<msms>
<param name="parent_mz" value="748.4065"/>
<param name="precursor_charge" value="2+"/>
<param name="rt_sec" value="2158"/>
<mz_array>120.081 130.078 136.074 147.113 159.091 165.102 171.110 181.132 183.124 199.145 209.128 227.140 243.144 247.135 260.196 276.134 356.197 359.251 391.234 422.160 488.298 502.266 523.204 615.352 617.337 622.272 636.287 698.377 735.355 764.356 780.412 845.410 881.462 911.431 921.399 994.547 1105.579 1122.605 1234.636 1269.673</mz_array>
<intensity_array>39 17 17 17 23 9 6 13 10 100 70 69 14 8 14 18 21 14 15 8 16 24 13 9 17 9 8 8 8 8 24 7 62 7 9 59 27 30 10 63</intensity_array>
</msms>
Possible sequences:
1. [+26.0157]-VTFQLTYEEVLK (confidence 0.80)
Peak identities:
- 147.11: y1 +K
- 260.20: y2 +L
- 780.41: y6
- 881.46: y7 +T
- 994.55: y8 +L
- 1122.61: y9 +Q
- 1269.67: y10 +F
- 227.14: b2 +[+26.0157]-VT
- 502.27: b4 +FQ
- 615.35: b5 +L
- 1105.58: y9-NH3
- 209.13: b2-H2O
- 356.20: b3-H2O
- 199.15: a2
- 276.13: FQ internal
- 523.20: TYEE internal
- 120.08: imm. F
- 136.07: imm. Y

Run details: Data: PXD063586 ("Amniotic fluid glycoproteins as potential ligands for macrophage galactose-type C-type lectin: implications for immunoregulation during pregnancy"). The sample is from Homo sapiens. Conditions of this sample: material: amniotic fluid. Digest: trypsin. Acquired on Orbitrap Exploris 480.